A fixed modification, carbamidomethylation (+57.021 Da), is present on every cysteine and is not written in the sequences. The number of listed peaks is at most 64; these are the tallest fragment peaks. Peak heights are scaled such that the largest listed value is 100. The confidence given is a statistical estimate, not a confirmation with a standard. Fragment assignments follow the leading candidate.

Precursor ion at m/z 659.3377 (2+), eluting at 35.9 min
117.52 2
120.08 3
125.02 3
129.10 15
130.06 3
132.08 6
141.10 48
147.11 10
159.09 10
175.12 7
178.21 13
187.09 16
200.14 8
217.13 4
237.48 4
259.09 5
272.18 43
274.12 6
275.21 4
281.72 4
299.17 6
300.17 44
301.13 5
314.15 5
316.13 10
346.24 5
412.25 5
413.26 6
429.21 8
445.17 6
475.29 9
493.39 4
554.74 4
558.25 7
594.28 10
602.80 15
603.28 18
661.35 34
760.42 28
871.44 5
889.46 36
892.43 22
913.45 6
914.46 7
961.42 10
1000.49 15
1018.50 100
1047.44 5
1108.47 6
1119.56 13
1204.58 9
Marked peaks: 147.11 = y1, 275.21 = y2, 346.24 = y3, 475.29 = y4, 661.35 = y6, 760.42 = y7, 889.46 = y8, 1018.50 = y9, 1204.58 = y10, 602.80 = y10^2, 300.17 = b2, 429.21 = b3, 558.25 = b4, 129.10 = y1-18, 871.44 = y8-18, 1000.49 = y9-18, 594.28 = y10-17^2, 272.18 = a2, 200.14 = internal AK, 259.09 = internal EE, 316.13 = internal WE, 445.17 = internal WEE, 159.09 = imm(W)
Rank 1: LWEEVGEEAKK
Confidence in the match: 99%
Modifications: none
Molecular formula: C59H92N14O20
Calculated monoisotopic mass: 1316.6612 Da
Error: -0.3 ppm
Intensity explained: 64%
Bonds covered: 9 of 10
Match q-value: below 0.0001
From protein: Cyclic nucleotide-gated channel beta-1 (CNGB1, Q14028)
Precursor neutral mass: 1316.661 Da

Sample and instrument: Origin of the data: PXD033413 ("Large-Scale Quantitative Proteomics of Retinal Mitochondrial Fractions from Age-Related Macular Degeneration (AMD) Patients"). This one is from Homo sapiens. Conditions of this sample: material: retinal pigment epithelium, organelle-enriched fraction; clinical group: no AMD (Minnesota Grading System stage 1). Protease used: trypsin. Spectrometer: Orbitrap Fusion Lumos.